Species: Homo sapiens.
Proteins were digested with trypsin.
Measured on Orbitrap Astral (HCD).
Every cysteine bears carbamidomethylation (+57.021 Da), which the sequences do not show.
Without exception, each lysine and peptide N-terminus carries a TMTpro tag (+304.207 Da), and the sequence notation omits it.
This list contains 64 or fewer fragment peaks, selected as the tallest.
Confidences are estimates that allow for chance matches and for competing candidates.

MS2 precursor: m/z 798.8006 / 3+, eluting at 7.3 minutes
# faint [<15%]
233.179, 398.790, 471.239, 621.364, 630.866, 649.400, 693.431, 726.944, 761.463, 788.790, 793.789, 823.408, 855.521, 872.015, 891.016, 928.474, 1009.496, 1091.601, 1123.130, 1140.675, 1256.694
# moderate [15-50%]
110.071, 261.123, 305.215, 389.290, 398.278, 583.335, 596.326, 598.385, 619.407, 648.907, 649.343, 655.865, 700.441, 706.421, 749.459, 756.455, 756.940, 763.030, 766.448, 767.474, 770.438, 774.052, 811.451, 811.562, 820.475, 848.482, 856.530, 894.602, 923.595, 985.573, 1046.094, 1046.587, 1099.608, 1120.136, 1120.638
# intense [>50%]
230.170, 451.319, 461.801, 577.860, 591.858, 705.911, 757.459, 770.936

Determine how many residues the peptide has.
It contains 13 residues.

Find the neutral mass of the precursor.
The calculation (m/z − 1.00728) × 3 returns 2393.380 Da.

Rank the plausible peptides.
KGQPYIDEVGTFK
Confidence in the match: near certain

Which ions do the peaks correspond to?
y1 = 451.319, y2 = 598.385, y4 = 756.455, y5 = 855.521, y7 = 1099.608, b3^2+ = 461.801, b5^2+ = 591.858, b7^2+ = 705.911, b8^2+ = 770.438, b10^2+ = 848.482, b5-17^2+ = 583.335, b9-17^2+ = 811.451, a3 = 894.602, whole tag = 305.215, b8^2+ isotope = 770.936